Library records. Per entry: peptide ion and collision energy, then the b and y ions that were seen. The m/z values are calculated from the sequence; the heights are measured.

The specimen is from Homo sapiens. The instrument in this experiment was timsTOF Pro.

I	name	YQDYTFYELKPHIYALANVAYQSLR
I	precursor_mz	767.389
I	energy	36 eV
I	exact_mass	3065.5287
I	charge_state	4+
292.129, 44 (b2)
375.235, 69 (y3)
407.156, 72 (b3)
503.294, 32 (y4)
567.817, 39 (y10 2+)
666.357, 100 (y5)
671.267, 23 (b5)
737.394, 78 (y6)
818.336, 19 (b6)
836.462, 8 (y7)
849.912, 48 (b13 2+)
931.443, 34 (b14 2+)
950.505, 24 (y8)
966.962, 54 (b15 2+)
981.399, 26 (b7)
1021.543, 20 (y9)
1059.023, 31 (b17 2+)
1116.044, 20 (b18 2+)
1134.627, 25 (y10)
1165.578, 23 (b19 2+)
1205.664, 18 (y11)
$$$$

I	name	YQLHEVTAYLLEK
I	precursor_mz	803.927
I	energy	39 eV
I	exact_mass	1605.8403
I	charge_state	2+
502.324, 100 (y4)
542.272, 47 (b4)
671.315, 96 (b5)
837.472, 40 (y7)
936.540, 56 (y8)
942.468, 68 (b8)
1065.583, 30 (y9)
1202.642, 71 (y10)
1218.615, 42 (b10)
1460.742, 75 (b12)
$$$$

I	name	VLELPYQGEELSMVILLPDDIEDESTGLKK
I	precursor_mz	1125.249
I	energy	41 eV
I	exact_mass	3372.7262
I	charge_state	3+
213.160, 78 (b2)
275.208, 69 (y2)
342.202, 100 (b3)
455.286, 98 (b4)
552.339, 88 (b5)
723.852, 92 (y13 2+)
762.436, 9 (y7)
780.394, 94 (y14 2+)
836.936, 90 (y15 2+)
843.461, 63 (b7)
900.483, 67 (b8)
1006.505, 85 (y9)
1008.532, 83 (y18 2+)
1173.111, 33 (y21 2+)
1266.143, 39 (y23 2+)
1358.684, 76 (b12)
1411.704, 70 (y25 2+)
1446.696, 53 (y13)
1460.231, 64 (y26 2+)
1516.773, 67 (y27 2+)
1588.793, 30 (b14)
$$$$

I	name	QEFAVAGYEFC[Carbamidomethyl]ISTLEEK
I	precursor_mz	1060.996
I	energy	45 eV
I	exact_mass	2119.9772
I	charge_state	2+
405.177, 94 (b3)
405.198, 85 (y3)
476.214, 60 (b4)
518.282, 100 (y4)
575.282, 52 (b5)
646.320, 73 (b6)
703.341, 51 (b7)
706.362, 53 (y6)
819.446, 50 (y7)
866.404, 34 (b8)
979.477, 61 (y8)
995.447, 53 (b9)
1126.545, 33 (y9)
1142.515, 19 (b10)
1255.588, 65 (y10)
1302.546, 76 (b11)
1418.651, 66 (y11)
1475.672, 46 (y12)
$$$$

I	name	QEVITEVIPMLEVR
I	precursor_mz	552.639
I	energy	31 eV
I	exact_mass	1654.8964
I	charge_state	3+
357.177, 37 (b3)
372.707, 22 (y6 2+)
403.230, 37 (y3)
470.261, 69 (b4)
516.314, 30 (y4)
571.309, 33 (b5)
647.354, 43 (y5)
700.351, 100 (b6)
744.407, 48 (y6)
799.420, 37 (b7)
857.491, 17 (y7)
$$$$

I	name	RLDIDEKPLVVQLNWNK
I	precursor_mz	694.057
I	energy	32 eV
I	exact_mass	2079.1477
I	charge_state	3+
261.156, 24 (y2)
385.219, 26 (b3)
447.235, 28 (y3)
498.303, 15 (b4)
540.806, 51 (b9 2+)
561.278, 47 (y4)
590.340, 54 (b10 2+)
605.851, 95 (y10 2+)
613.330, 58 (b5)
639.874, 35 (b11 2+)
674.362, 67 (y5)
703.904, 33 (b12 2+)
734.420, 57 (y12 2+)
742.373, 29 (b6)
802.421, 48 (y6)
817.467, 100 (b14 2+)
870.468, 42 (b7)
901.489, 50 (y7)
1000.557, 22 (y8)
1113.641, 26 (y9)
1210.694, 39 (y10)
1406.800, 38 (b12)
$$$$

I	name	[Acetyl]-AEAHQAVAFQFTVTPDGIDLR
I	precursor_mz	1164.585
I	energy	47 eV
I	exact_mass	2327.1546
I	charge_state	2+
288.203, 48 (y2)
403.230, 54 (y3)
451.194, 51 (b4)
573.336, 20 (y5)
579.252, 12 (b5)
650.289, 31 (b6)
749.358, 100 (b7)
785.415, 46 (y7)
820.395, 33 (b8)
886.463, 47 (y8)
1579.812, 40 (y14)
$$$$

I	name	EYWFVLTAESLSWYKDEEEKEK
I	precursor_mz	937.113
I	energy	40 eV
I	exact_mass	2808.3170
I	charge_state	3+
479.193, 20 (b3)
725.329, 50 (b5)
791.378, 50 (y6)
838.413, 100 (b6)
900.420, 8 (y14 2+)
986.463, 44 (y16 2+)
1043.005, 81 (y17 2+)
1092.539, 52 (y18 2+)
1166.073, 64 (y19 2+)
$$$$

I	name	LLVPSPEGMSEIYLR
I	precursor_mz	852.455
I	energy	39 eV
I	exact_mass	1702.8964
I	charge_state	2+
227.175, 100 (b2)
288.203, 79 (y2)
423.297, 72 (b4)
780.425, 37 (y6)
968.487, 21 (y8)
1097.530, 17 (y9)
1194.582, 40 (y10)
1378.667, 28 (y12)
$$$$

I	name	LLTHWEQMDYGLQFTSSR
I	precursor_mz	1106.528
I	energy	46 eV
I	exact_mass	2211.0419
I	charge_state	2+
450.231, 79 (y4)
465.282, 64 (b4)
597.299, 100 (y5)
651.361, 76 (b5)
725.358, 82 (y6)
895.463, 68 (y8)
1058.526, 73 (y9)
1304.594, 81 (y11)
$$$$

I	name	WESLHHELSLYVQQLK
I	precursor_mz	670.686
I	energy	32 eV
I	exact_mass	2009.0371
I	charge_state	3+
516.314, 59 (y4)
516.749, 43 (b8 2+)
615.382, 100 (y5)
616.807, 55 (b10 2+)
778.446, 69 (y6)
790.363, 34 (b6)
804.449, 43 (y13 2+)
847.965, 7 (y14 2+)
891.530, 26 (y7)
912.486, 77 (y15 2+)
978.562, 37 (y8)
1091.646, 38 (y9)
1357.747, 83 (y11)
$$$$

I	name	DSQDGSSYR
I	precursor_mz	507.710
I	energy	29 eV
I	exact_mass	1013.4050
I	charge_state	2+
425.214, 28 (y3)
512.246, 95 (y4)
569.268, 66 (y5)
677.237, 44 (b7)
684.295, 100 (y6)
812.353, 39 (y7)
$$$$